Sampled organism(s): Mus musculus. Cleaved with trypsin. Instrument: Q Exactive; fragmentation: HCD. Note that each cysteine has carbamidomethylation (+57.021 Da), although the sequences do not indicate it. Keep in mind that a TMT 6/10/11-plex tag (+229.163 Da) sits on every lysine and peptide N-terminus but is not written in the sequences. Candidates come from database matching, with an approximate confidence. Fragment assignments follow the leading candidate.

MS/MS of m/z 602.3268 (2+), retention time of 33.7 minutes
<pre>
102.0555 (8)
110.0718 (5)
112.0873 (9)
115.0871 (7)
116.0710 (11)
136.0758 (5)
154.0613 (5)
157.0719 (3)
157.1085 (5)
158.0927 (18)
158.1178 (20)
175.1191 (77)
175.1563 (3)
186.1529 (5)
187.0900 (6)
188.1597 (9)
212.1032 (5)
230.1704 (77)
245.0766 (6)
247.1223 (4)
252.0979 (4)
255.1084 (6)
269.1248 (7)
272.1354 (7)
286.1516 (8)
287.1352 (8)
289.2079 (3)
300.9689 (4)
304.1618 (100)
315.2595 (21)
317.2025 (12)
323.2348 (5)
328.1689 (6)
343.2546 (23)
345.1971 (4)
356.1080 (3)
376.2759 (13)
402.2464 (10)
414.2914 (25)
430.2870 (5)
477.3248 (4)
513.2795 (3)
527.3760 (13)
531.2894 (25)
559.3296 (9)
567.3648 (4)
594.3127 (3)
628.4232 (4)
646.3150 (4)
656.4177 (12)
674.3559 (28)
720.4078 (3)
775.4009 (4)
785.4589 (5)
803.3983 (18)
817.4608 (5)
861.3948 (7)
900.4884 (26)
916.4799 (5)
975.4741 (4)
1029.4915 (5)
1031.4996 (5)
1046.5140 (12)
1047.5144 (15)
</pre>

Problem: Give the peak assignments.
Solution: y_1 +R = 175.12 | y_2 +E = 304.16 | y_7 = 861.39 | b_1 +I = 343.25 | b_2 +A = 414.29 | b_3 +L = 527.38 | b_4 +E = 656.42 | b_5 +E = 785.46 | b_6 +D = 900.49 | y_1-H2O = 157.11 | y_1-NH3 = 158.09 | y_2-H2O = 286.15 | y_2-NH3 = 287.14 | a_1 = 315.26 | a_4 = 628.42 | int. ED = 245.08 | imm(E) = 102.06 | imm(R-NH3) = 112.09 | whole tag = 230.17

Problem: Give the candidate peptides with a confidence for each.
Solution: IALEEDER (confident, 99%)
Further peaks fit a co-eluting peptide: SIEDELNR (2+), giving y_3 = 402.25 | b_2 = 430.29 | y_4 = 531.29 | b_3 = 559.33 | y_5 = 646.32 | b_4 = 674.36 | b_5 = 803.40 | b_6 = 916.48